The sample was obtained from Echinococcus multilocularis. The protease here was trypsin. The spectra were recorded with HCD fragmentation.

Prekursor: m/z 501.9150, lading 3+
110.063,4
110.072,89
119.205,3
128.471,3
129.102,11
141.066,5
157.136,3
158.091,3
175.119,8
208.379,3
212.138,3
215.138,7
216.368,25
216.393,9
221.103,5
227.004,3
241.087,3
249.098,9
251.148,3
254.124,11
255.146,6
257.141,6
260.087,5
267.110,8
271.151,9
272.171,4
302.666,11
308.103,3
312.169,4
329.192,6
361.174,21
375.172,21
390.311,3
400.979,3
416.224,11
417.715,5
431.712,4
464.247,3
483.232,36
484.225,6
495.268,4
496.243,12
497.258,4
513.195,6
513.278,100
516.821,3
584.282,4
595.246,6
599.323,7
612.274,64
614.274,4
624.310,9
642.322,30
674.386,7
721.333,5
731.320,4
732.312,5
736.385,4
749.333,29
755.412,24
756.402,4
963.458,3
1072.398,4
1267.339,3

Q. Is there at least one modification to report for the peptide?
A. Modifications to report: none.

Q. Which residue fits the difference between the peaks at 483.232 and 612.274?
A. They sit 129.042 apart, and that matches glutamate (E) (residue mass 129.043).

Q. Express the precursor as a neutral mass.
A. Neutral mass: 1502.723 Da; formula: (m/z − 1.00728) × 3.

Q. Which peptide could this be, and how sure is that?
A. NRPDEHLEPSGPR
Conf.: near certain

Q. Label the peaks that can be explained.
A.
110.072,imm H
158.091,y1-NH3
175.119,y1
249.098,internal EH-H2O
254.124,b2-NH3
255.146,y2-NH3
257.141,y5++
267.110,internal EH
271.151,b2
272.171,y2
312.169,y3-NH3
329.192,y3
375.172,b6++
416.224,y4
431.712,b7++
483.232,b4
495.268,y5-H2O
513.278,y5
584.282,a5
595.246,b5-NH3
612.274,b5
624.310,y6-H2O
642.322,y6
721.333,a6
731.320,b6-H2O
732.312,b6-NH3
749.333,b6
755.412,y7